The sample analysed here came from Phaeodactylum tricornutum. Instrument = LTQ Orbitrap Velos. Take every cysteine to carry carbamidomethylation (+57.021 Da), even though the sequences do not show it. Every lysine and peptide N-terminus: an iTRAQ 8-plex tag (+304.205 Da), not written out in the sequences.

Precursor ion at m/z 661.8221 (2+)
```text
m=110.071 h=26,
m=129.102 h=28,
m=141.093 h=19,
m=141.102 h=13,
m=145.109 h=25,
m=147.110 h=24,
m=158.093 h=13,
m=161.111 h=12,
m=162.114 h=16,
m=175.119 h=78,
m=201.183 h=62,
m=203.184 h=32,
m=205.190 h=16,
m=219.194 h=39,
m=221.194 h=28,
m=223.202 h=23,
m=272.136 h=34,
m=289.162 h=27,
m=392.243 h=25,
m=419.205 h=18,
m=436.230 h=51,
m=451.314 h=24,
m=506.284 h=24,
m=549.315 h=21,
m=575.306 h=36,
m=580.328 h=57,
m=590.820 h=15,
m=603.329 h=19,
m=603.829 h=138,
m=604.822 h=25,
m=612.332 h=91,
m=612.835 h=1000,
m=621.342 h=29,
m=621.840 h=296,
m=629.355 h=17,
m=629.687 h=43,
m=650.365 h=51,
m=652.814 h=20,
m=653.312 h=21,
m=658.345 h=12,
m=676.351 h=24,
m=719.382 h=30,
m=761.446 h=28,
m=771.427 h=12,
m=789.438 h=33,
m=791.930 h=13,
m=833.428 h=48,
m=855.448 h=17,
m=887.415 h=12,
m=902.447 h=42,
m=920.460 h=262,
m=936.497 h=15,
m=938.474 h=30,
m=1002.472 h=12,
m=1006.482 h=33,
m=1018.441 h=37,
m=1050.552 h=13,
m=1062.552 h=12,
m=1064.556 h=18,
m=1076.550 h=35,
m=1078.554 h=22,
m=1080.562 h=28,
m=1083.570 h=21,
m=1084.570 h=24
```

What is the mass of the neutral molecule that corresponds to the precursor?
M = (m/z − 1.00728) × 2 = 1321.630 Da.

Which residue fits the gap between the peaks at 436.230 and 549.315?
The match is leucine or isoleucine (L/I): gap 113.085, residue mass 113.084.

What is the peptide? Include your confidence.
  SNS[+79.9663]TIFNR [very strong, 98%]

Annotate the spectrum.
y1 at 175.12; y2 at 289.16; y3 at 436.23; y4 at 549.32; y5 at 650.37; b1 at 392.24; b2 at 506.28; b5 at 887.42; y1-NH3 at 158.09; y2-NH3 at 272.14; y3-NH3 at 419.21; y6-H3PO4 at 719.38; y7-H3PO4 at 833.43; b3-H3PO4 at 575.31; b4-H3PO4 at 676.35; b5-H3PO4 at 789.44; b6-H3PO4 at 936.50; b7-H3PO4 at 1050.55; precursor-H3PO4²⁺ at 612.84; precursor-H2O²⁺ at 652.81; precursor-NH3²⁺ at 653.31

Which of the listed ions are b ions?
b1, b2 and b5.

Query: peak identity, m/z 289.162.
m/z 289.162 is identified as y2, representing the last 2 residues (NR), charge 1+.